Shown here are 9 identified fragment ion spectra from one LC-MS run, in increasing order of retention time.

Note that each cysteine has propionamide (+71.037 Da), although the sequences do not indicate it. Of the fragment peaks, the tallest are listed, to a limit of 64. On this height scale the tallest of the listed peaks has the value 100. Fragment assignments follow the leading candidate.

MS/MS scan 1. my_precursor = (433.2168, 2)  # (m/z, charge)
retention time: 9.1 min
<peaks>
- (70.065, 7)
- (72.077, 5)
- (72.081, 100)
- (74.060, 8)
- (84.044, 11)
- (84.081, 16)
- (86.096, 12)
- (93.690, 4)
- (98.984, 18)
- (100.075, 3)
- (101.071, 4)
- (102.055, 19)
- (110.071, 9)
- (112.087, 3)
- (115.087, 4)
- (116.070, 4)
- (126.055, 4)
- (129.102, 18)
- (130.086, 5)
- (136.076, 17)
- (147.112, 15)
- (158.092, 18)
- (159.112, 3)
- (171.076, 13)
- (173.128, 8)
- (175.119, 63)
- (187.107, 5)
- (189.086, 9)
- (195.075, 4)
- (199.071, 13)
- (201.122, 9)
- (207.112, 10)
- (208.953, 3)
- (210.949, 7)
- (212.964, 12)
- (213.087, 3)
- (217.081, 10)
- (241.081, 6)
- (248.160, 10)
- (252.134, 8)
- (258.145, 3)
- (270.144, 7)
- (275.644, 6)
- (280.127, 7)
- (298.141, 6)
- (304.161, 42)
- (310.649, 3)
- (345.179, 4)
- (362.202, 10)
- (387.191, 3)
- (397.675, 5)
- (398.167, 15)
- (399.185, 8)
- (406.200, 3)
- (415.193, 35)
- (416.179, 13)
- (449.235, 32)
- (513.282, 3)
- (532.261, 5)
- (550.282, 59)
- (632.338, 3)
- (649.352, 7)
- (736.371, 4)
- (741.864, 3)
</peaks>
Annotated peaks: 147.112 y1 +K, 248.160 y2 +T, 362.202 y3 +N, 449.235 y4 +S, 550.282 y5 +T, 275.644 y5++, 649.352 y6 +V, 736.371 y7 +S, 217.081 b2 +ES, 129.102 y1-H2O, 130.086 y1-NH3, 345.179 y3-NH3, 199.071 b2-H2O, 298.141 b3-H2O, 399.185 b4-H2O, 102.055 a1, 189.086 a2, 159.112 int. SV-CO, 173.128 int. VT-CO, 187.107 int. SV, 201.122 int. VT, 72.081 imm(V), 74.060 imm(T), 84.044 imm(E-H2O), 84.081 imm(K-NH3)
First choice: ESVTSNTK (very high)

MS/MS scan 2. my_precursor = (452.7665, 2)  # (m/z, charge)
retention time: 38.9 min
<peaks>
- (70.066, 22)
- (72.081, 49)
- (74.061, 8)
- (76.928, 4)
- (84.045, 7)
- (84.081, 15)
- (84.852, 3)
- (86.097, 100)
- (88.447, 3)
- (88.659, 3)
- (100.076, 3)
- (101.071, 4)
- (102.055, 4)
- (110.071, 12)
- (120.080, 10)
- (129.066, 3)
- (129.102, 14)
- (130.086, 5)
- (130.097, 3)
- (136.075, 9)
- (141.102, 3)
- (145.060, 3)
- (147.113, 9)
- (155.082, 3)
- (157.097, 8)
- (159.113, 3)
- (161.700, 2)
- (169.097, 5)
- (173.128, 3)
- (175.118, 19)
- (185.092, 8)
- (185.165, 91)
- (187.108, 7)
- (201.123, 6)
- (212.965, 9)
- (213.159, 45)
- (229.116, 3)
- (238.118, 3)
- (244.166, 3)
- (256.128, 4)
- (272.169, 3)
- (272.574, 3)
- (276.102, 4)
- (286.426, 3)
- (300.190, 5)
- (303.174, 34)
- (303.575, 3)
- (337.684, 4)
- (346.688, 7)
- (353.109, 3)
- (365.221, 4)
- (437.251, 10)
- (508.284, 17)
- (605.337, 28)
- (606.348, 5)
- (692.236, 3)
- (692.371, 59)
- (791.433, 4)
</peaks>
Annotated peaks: 175.118 y1 +R, 437.251 y3 +YV, 508.284 y4 +A, 605.337 y5 +P, 303.174 y5++, 692.371 y6 +S, 346.688 y6++, 791.433 y7 +V, 213.159 b2 +LV, 300.190 b3 +S, 337.684 y6-H2O++, 185.165 a2, 141.102 int. PA-CO, 157.097 int. SP-CO, 159.113 int. VS-CO, 169.097 int. PA, 185.092 int. SP, 187.108 int. VS, 238.118 int. SPA-H2O, 256.128 int. SPA, 70.066 imm(P), 72.081 imm(V), 86.097 imm(L/I), 136.075 imm(Y)
First choice: LVSPAYVR (very high)

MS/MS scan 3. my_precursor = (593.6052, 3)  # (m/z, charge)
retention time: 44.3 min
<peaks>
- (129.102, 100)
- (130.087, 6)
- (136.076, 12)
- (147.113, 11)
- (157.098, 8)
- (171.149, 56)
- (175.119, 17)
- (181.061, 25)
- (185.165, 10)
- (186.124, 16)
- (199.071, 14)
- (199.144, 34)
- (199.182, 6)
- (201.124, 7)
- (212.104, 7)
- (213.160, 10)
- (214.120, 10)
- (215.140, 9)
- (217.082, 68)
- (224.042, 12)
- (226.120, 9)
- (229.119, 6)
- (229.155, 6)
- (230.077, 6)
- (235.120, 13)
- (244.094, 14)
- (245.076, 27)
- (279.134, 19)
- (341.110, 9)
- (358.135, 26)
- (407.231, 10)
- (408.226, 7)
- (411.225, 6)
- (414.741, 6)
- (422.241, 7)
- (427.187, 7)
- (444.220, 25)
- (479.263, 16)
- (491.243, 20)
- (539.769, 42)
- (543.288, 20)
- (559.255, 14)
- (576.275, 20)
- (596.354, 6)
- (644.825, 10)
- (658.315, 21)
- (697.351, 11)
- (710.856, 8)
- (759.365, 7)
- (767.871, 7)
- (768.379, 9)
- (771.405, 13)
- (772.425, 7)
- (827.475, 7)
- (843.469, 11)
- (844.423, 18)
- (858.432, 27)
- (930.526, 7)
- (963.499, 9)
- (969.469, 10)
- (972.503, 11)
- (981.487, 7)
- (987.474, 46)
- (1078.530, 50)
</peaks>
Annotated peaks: 147.113 y1 +K, 411.225 y3 +TY, 697.351 y6 +SQA, 844.423 y7 +F, 981.487 y8 +H, 491.243 y8++, 1078.530 y9 +P, 539.769 y9++, 710.856 y12++ +DQV, 767.871 y13++ +N, 245.076 b2 +DE, 129.102 y1-H2O, 130.087 y1-NH3, 644.825 y11-NH3++, 759.365 y13-NH3++, 341.110 b3-H2O, 217.082 a2, 358.135 int. NDQ, 136.076 imm(Y), 768.379 y13++ iso1
First choice: DENDQVPHFSQATYK (very high)
Looks chimeric with: VVESLDVGPDR (2+), giving 175.119 y1, 199.144 b2, 444.220 y4, 543.288 y5, 658.315 y6, 771.405 y7, 858.432 y8, 987.474 y9

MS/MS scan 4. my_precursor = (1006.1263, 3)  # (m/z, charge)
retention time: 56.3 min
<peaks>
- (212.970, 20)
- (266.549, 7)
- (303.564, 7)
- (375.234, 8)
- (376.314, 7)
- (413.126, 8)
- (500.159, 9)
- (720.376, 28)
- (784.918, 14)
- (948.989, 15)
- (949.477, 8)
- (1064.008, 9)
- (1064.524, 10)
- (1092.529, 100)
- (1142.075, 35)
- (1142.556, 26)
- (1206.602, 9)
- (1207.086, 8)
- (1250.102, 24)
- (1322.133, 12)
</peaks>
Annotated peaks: 375.234 y3 +SLR, 720.376 y14++, 948.989 y18++, 1064.008 y20++ +DD, 1092.529 y21++ +G, 1142.075 y22++ +V, 1206.602 y23++ +E, 1250.102 y24++ +S, 1322.133 y26++ +GS, 413.126 b4-H2O, 500.159 b5-H2O
First choice: EDEGSSEVGDDSLEQPRPAGTEALGDSLR (high)

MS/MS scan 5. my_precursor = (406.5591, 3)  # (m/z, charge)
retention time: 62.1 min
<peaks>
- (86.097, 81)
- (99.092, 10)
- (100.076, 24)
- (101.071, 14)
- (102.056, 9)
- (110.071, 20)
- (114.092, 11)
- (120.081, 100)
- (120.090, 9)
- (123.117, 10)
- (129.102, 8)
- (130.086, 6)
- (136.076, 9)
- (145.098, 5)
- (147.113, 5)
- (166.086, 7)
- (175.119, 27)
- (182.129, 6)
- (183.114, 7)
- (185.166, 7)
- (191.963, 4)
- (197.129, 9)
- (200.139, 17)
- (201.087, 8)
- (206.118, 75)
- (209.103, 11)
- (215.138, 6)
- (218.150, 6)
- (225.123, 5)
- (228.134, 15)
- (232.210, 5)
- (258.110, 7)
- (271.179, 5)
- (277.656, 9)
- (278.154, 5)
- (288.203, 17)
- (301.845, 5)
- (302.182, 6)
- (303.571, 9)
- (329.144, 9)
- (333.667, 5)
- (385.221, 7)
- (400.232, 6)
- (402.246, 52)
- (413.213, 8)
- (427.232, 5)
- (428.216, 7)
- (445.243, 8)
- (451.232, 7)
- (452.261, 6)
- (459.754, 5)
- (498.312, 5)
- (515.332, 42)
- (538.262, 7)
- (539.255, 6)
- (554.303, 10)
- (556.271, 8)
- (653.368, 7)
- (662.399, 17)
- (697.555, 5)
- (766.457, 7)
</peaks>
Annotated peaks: 175.119 y1 +R, 288.203 y2 +I, 402.246 y3 +N, 515.332 y4 +L, 662.399 y5 +F, 228.134 b2 +QV, 428.216 b4 +AE, 556.271 b5 +Q, 385.221 y3-NH3, 538.262 b5-H2O, 101.071 a1, 200.139 a2, 271.179 a3, 201.087 int. AE, 258.110 int. EQ, 329.144 int. AEQ, 86.097 imm(L/I), 102.056 imm(E), 120.081 imm(F)
First choice: QVAEQFLNIR (very high)

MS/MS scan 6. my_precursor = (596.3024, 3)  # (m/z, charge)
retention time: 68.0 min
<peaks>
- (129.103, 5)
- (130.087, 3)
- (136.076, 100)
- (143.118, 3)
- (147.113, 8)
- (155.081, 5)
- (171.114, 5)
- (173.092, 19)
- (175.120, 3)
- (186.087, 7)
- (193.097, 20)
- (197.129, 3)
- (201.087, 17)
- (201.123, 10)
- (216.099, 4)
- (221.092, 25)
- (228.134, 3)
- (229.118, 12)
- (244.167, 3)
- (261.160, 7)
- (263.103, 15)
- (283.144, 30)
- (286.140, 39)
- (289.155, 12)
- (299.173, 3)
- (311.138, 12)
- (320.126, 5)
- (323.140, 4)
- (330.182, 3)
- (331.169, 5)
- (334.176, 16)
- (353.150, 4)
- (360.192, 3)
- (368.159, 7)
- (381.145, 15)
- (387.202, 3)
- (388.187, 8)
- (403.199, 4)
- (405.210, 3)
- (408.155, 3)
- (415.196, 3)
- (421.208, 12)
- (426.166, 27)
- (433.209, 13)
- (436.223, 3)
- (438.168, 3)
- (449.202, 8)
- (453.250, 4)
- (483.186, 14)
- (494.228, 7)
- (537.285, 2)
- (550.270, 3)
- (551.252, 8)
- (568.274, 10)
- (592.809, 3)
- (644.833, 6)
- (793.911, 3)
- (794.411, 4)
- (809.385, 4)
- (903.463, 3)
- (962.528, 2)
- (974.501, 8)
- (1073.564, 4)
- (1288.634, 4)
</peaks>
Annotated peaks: 147.113 y1 +K, 903.463 y7, 974.501 y8 +A, 1073.564 y9 +V, 537.285 y9++, 1288.634 y11 +SQ, 644.833 y11++, 793.911 y14++ +ANL, 201.087 b2 +AE, 129.103 y1-H2O, 130.087 y1-NH3, 592.809 y10-NH3++, 368.159 b4-H2O, 568.274 b6-H2O, 173.092 a2, 286.140 int. VAD, 299.173 int. ANL, 136.076 imm(Y), 794.411 y14++ iso1
First choice: AEANLSQVADHLDYIK (high)

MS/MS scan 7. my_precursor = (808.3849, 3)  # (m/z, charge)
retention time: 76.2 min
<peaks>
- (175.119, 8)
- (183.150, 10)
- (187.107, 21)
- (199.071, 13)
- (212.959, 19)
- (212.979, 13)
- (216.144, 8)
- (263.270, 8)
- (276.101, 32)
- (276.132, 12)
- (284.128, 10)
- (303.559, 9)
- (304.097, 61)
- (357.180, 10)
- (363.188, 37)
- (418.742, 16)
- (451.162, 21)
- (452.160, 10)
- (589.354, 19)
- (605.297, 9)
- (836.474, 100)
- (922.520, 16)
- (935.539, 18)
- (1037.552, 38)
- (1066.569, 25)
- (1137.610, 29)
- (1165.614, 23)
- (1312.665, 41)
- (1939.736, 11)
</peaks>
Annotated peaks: 175.119 y1 +R, 836.474 y8, 418.742 y8++, 935.539 y9 +V, 1066.569 y10 +M, 1137.610 y11 +A, 187.107 b2 +SV, 284.128 b3-H2O
First choice: SVDNYQECYLAMVPSHAVVAR (high)
Looks chimeric with: CEFQDAYVLLSEK (2+), giving 304.097 b2, 363.188 y3, 451.162 b3, 589.354 y5, 922.520 y8, 1037.552 y9, 1165.614 y10

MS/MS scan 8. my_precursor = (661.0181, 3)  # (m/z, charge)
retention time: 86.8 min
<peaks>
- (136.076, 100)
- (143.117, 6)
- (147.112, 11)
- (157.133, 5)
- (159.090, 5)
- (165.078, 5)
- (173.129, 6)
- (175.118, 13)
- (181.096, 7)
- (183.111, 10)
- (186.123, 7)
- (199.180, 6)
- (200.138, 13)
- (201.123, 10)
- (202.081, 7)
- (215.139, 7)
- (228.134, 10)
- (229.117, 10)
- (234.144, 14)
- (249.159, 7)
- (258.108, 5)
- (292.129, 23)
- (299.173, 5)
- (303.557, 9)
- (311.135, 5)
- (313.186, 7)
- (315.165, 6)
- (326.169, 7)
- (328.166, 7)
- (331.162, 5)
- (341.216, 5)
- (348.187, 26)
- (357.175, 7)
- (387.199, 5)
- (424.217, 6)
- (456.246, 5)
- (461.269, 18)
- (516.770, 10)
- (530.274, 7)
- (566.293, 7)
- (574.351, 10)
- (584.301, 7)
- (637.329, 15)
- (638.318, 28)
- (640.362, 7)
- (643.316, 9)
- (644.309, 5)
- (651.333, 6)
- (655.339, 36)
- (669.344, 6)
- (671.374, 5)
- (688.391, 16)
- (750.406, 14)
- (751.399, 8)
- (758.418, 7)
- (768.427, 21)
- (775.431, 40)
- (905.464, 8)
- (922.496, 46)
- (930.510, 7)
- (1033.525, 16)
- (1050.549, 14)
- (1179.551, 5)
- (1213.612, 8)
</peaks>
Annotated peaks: 147.112 y1 +K, 234.144 y2 +S, 348.187 y3 +N, 461.269 y4 +L, 574.351 y5 +L, 688.391 y6 +N, 775.431 y7 +S, 922.496 y8 +F, 1050.549 y9 +Q, 1213.612 y10 +Y, 228.134 b2 +QV, 456.246 b4 +VE, 584.301 b5 +Q, 655.339 b6 +A, 768.427 b7 +L, 331.162 y3-NH3, 671.374 y6-NH3, 758.418 y7-NH3, 905.464 y8-NH3, 1033.525 y9-NH3, 516.770 y9-H2O++, 566.293 b5-H2O, 637.329 b6-H2O, 638.318 b6-NH3, 750.406 b7-H2O, 751.399 b7-NH3, 200.138 a2, 201.123 int. VE-CO, 202.081 int. SN, 229.117 int. VE, 258.108 int. EQ, 292.129 int. YQ, 313.186 int. QAL, 315.165 int. SNL, 341.216 int. NLL, 357.175 int. VEQ, 136.076 imm(Y)
First choice: QVVEQALYQFSNLLNSK (very high)

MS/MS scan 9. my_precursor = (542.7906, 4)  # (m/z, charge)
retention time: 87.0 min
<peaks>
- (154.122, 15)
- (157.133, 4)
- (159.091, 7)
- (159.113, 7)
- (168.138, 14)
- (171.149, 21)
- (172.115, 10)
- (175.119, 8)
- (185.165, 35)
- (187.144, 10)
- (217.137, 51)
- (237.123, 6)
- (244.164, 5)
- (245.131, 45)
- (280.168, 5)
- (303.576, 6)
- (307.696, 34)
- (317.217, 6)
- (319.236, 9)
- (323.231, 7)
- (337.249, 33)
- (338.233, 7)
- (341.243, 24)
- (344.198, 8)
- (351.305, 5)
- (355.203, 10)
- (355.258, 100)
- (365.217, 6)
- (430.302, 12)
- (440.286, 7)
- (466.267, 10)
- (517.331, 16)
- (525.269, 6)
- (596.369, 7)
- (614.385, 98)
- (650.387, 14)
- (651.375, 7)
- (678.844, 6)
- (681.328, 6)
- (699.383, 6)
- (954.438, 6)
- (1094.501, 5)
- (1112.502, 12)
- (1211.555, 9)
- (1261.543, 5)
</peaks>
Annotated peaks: 317.217 y3 +GLK, 159.113 y3++, 430.302 y4 +L, 517.331 y5 +S, 614.385 y6 +P, 307.696 y6++, 245.131 b2 +ML, 344.198 b3 +V, 596.369 y6-H2O, 217.137 a2, 159.091 imm(W)
First choice: MLVSSEDVLHSWAVPSLGLK (high)

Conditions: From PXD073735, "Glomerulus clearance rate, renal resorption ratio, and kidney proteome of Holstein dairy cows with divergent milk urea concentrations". The sample under study is from Bos taurus. Conditions of this sample: strain: German Holstein; material: kidney cortex and medulla; medium: total mixed ration, 15% crude protein. The proteins were cleaved with trypsin. Spectra from Q Exactive HF.